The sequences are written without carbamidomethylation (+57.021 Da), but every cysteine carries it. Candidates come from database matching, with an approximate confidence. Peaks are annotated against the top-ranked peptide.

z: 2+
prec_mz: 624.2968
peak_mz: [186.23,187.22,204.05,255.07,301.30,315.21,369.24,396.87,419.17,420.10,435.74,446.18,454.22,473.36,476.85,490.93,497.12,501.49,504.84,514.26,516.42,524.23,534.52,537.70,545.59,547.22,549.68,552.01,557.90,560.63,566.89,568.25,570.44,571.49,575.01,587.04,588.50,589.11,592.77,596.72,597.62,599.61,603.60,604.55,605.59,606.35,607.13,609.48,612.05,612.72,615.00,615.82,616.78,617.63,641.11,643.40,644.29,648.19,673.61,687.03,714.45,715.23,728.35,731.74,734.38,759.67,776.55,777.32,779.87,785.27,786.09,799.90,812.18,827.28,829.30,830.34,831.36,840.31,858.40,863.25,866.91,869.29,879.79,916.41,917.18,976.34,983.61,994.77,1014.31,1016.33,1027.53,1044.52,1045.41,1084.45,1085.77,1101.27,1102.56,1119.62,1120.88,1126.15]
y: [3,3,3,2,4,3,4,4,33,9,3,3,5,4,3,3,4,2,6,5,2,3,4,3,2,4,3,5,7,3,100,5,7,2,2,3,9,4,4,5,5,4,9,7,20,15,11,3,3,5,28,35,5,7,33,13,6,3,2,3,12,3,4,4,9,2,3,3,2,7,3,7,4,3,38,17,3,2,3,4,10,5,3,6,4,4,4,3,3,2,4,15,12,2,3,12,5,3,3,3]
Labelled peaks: 204.05 [y2]; 419.17 [y4]; 605.59 [y6]; 734.38 [y7]; 566.89 [y10(2+)]; 514.26 [b4]; 643.40 [b5]; 714.45 [b6]; 829.30 [b7]; 916.41 [b8]; 1044.52 [b9]; 315.21 [y3-NH3]; 255.07 [b2-NH3]; 1027.53 [b9-NH3]; 1084.45 [b10-NH3]; 420.10 [y4+i]; 644.29 [b5+i]; 830.34 [b7+i]; 1045.41 [b9+i]
Match: DRLEEADSQGK
Conf.: 99%
Other possibilities: none found
Molecular formula: C49H82N16O22; Theoretical neutral mass: 1246.5790 Da; Mass error: +0.1 ppm; Cleavages seen: 7 of 10; Species: Ceratopteris richardii; Residues the ladder does not order: R2-E4, G10-K11

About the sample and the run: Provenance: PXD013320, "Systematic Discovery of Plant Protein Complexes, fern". Origin (species): Ceratopteris richardii. The sample: run type: fraction series; material: frond extract; extract: native extract, size exclusion chromatography. The peptides come from proteins digested with trypsin. These spectra were measured on Orbitrap Fusion. Fragments were measured at unit resolution, so match them within 0.5 m/z.